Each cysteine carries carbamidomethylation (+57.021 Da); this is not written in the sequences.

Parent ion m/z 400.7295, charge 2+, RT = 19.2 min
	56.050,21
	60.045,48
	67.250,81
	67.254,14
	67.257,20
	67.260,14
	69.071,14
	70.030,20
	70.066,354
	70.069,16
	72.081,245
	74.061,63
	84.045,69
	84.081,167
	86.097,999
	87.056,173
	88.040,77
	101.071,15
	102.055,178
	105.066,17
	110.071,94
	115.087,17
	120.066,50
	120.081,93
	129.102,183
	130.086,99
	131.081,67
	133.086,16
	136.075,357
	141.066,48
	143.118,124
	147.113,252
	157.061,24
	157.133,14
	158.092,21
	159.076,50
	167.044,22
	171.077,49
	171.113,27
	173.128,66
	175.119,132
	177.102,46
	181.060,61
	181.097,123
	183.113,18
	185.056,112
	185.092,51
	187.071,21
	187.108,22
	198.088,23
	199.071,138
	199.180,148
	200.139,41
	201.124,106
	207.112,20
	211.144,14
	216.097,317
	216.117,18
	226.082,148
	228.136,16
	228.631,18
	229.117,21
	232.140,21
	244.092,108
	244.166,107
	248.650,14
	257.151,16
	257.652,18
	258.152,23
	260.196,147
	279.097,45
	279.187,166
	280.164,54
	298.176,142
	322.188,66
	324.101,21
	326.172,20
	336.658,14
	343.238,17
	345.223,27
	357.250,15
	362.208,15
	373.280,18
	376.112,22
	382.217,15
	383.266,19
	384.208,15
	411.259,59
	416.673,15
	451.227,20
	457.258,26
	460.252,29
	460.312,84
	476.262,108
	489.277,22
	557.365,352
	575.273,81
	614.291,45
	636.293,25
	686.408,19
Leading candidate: NEPSILK - confident
Modified residues: none
Formula: C35H61N9O12
Monoisotopic mass: 799.4440 Da
Error: +0.6 ppm
Intensity explained: 55%
Bond coverage: 6 of 6
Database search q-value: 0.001
Protein match: Uncharacterized protein (NEZAVI_LOCUS11039, A0A9P0MP64)
Taxon: Nezara viridula
Observed mass: 799.444 Da
Order not shown by the fragments: none
Identified fragments:
60.045  imm. S
70.066  imm. P
84.045  imm. E-H2O
84.081  imm. K-NH3
86.097  imm. L/I
87.056  a1
102.055  imm. E
129.102  y1-H2O
130.086  y1-NH3
147.113  y1
173.128  internal SI-CO
183.113  internal SI-H2O
185.092  internal PS
201.124  internal SI
216.097  a2
226.082  b2-H2O
244.092  b2
260.196  y2
279.187  y5++
280.164  internal PSI-H2O
298.176  internal PSI
373.280  y3
411.259  internal PSIL
460.312  y4
557.365  y5
686.408  y6

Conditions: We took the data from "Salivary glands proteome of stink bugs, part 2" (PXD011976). Material from Nezara viridula was analysed. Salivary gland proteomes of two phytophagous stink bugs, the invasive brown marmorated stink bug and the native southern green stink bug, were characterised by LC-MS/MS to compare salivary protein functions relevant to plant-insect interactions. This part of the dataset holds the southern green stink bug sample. Sample details: material: salivary glands; sex and stage: mature female; extract: soluble protein extract, trypsin digest. Digest: trypsin. The measurements were made on Q Exactive Plus.